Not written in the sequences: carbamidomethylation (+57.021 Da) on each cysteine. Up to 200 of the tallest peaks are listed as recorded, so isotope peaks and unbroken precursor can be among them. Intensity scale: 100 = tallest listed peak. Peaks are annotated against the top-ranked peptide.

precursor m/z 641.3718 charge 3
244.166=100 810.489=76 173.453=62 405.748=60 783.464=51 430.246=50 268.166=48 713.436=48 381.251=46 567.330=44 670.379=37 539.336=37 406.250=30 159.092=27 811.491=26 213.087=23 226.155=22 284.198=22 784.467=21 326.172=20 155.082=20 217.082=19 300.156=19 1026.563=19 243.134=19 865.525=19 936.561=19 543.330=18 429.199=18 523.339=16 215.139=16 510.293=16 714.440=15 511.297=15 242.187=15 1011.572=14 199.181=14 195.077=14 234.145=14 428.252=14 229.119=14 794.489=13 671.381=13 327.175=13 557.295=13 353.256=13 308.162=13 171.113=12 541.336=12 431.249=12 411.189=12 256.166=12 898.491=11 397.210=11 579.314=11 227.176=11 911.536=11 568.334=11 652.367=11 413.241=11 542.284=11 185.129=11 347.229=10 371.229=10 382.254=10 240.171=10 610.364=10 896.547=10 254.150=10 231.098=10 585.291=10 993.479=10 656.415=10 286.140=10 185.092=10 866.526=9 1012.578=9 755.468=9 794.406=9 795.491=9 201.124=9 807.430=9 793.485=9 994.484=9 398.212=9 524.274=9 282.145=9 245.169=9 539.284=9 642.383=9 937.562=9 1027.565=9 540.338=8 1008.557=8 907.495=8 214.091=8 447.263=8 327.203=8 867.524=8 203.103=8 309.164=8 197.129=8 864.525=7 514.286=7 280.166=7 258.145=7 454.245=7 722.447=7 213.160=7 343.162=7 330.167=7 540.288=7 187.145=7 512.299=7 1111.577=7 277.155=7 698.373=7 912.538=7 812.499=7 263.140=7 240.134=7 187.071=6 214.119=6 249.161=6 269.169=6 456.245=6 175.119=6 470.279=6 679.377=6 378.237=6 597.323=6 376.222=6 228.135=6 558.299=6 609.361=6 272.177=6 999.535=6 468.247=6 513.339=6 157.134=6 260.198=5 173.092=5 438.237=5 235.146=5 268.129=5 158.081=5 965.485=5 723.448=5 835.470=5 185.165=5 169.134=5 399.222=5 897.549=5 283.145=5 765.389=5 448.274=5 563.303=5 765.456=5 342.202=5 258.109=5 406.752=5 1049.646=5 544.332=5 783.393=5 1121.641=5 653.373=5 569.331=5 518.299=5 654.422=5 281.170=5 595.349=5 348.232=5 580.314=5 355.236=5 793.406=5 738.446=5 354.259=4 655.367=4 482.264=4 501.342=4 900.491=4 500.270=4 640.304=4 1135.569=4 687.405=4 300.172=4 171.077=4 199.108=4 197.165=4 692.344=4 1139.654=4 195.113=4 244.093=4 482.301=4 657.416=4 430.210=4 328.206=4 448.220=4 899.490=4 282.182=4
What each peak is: 244.166 [y2] | 810.489 [y7] | 405.748 [y7²⁺] | 783.464 [b7] | 430.246 [y3] | 268.166 [internal PGI] | 713.436 [y6] | 381.251 [internal PGIL] | 567.330 [internal PGILW] | 670.379 [b6] | 406.250 [y7²⁺ M+1] | 159.092 [immonium W] | 811.491 [y7 M+1] | 226.155 [y2-H2O] | 284.198 [internal GIL] | 784.467 [b7 M+1] | 300.156 [internal EGI] | 1026.563 [y9] | 543.330 [y4] | 429.199 [internal EGIE] | 714.440 [y6 M+1] | 242.187 [b2] | 1011.572 [b9] | 428.252 [b4] | 671.381 [b6 M+1] | 541.336 [b5] | 431.249 [y3 M+1] | 911.536 [y8] | 568.334 [internal PGILW M+1] | 652.367 [b6-H2O] | 413.241 [internal GIEL] | 371.229 [b3] | 382.254 [internal PGIL M+1] | 896.547 [b8] | 656.415 [y5] | 1012.578 [b9 M+1] | 755.468 [a7] | 282.145 [internal EGI-H2O] | 245.169 [y2 M+1] | 642.383 [a6] | 1027.565 [y9 M+1] | 1008.557 [y9-H2O] | 447.263 [y8-H2O²⁺] | 330.167 [internal LDT] | 912.538 [y8 M+1] | 812.499 [y7 M+2] | 269.169 [internal PGI M+1] | 470.279 [internal GILW] | 513.339 [a5] | 897.549 [b8 M+1] | 765.456 [b7-H2O] | 342.202 [internal LLD] | 406.752 [y7²⁺ M+2] | 544.332 [y4 M+1] | 1121.641 [y10-H2O] | 653.373 [b6-H2O M+1] | 569.331 [internal PGILW M+2] | 1139.654 [y10] | 657.416 [y5 M+1]
Peptide call: IKEGIELLDTPGILWPK (prob. 0.99)
Mods: none; Chemical formula: C91H148N20O25; Theoretical neutral mass: 1921.0925 Da; Precursor error: +0.6 ppm; Explained intensity: 48%; Backbone bonds with an ion: 14 of 16; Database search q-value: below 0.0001; From protein: Ribosome biogenesis GTPase A (ylqF, D5RD51); Stretches of unproven order: I1-K2, P16-K17
Another precursor seems to contribute: ETLAAALVYLSK (2+), giving 231.098 [b2] | 234.145 [y2] | 347.229 [y3] | 510.293 [y4] | 557.295 [b6] | 609.361 [y5] | 722.447 [y6] | 793.485 [y7] | 864.525 [y8]

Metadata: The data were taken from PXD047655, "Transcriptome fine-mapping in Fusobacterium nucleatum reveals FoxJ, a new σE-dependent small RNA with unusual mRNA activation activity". Origin (species): Fusobacterium nucleatum subsp. nucleatum ATCC 23726. Sample details: strain: ATCC 23726; material: cells; genome: NZ_CP028109.1. The enzyme used for digestion was trypsin. Which instrument and fragmentation? Orbitrap Fusion and HCD.